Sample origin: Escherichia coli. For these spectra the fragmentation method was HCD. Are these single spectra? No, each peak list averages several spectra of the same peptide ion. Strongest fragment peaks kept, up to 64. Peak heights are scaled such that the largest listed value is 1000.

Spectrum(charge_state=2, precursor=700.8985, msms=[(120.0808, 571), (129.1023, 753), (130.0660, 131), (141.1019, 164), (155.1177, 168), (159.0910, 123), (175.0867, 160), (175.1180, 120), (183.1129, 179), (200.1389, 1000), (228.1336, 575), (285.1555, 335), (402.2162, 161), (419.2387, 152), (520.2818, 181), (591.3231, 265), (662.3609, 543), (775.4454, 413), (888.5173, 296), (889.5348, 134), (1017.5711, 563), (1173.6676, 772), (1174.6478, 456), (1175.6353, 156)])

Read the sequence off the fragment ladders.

Neutral precursor mass: 1399.782 Da, from m/z 700.8985 at charge 2+.

y ladder, starting at 19.018 for water plus a proton, read from the C-terminus:
y1 175.1180: +156.1002 = R
y3 419.2387: +244.1207 = a gap consistent with F + P, or L/I + M
y4 520.2818: +101.0431 = T
y5 591.3231: +71.0413 = A
y6 662.3609: +71.0378 = A
y7 775.4454: +113.0845 = L/I
y8 888.5173: +113.0719 = L/I
y9 1017.5711: +129.0538 = E
y(n) 1173.6676: +156.0965 = a gap consistent with R, or G + V
Gap between the last y ion and the whole peptide (MH+): 227.12 = a gap consistent with A + R, or L/I + N, or Q + V

Reading the b ions from the N-terminus, with a proton (1.007) as the start:
b2 228.1336: +227.1263 = a gap consistent with A + R, or L/I + N, or Q + V
b3 285.1555: +57.0219 = G

Across the two ladders, b 285.1555 to the complement of y 1017.5711: 99.07 = V

The steps fix [227.1263 Da]GVELLAAT[244.1207 Da]R, where a mass stands for residues that they leave open. L stands for leucine or isoleucine, which have the same mass.

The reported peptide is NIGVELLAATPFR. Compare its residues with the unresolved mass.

- NI: calculated 227.127, observed 227.1263
- PF: calculated 244.121, observed 244.1207
Total: 1399.782 Da calculated, 1399.782 Da from the precursor.

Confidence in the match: secure
Assignments: 175.1180: y1; 419.2387: y3; 520.2818: y4; 591.3231: y5; 662.3609: y6; 775.4454: y7; 888.5173: y8; 1017.5711: y9; 1173.6676: y11; 228.1336: b2; 285.1555: b3; 402.2162: y3-NH3; 200.1389: a2; 120.0808: F immonium; 889.5348: y8 iso1